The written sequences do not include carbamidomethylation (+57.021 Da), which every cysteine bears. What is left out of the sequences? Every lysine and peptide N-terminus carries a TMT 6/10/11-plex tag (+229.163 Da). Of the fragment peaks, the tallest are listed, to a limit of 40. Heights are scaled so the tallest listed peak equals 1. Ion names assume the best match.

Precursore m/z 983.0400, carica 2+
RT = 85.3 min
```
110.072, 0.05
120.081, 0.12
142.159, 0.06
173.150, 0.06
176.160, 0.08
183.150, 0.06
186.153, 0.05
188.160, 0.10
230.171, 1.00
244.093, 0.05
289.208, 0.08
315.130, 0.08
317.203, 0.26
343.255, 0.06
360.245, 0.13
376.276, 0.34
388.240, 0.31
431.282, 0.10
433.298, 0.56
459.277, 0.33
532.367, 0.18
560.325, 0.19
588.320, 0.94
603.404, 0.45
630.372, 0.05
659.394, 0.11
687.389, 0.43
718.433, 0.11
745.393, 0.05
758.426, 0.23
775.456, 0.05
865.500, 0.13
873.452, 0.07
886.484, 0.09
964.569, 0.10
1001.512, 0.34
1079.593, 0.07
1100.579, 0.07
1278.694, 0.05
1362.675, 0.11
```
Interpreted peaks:
mz,ion
376.276,y1 +K
433.298,y2 +G
532.367,y3 +V
603.404,y4 +A
718.433,y5 +D
865.500,y6 +F
964.569,y7 +V
1079.593,y8 +D
1278.694,y10 +AQ
317.203,b1 +S
388.240,b2 +A
459.277,b3 +A
588.320,b4 +E
687.389,b5 +V
758.426,b6 +A
886.484,b7 +Q
1001.512,b8 +D
1100.579,b9 +V
1362.675,b11 +FD
745.393,y12-17^2
289.208,a1
360.245,a2
431.282,a3
560.325,a4
659.394,a5
244.093,internal QD
315.130,internal AQD
120.081,immonium F
230.171,intact tag
Match: SAAEVAQDVFDAVGK (99%)
Chemical formula: C81[13C]8H143N19[15N]2O28
Intensity explained: 91%
Bonds covered: 14 of 14
From protein: Dehydrogenase/reductase SDR family member 7B (Dhrs7b, Q99J47)
Observed mass: 1964.065 Da

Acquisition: organism=Mus musculus. Sample conditions: material: skeletal muscle. Digestion of the proteins employed trypsin. MS used: Q Exactive HF.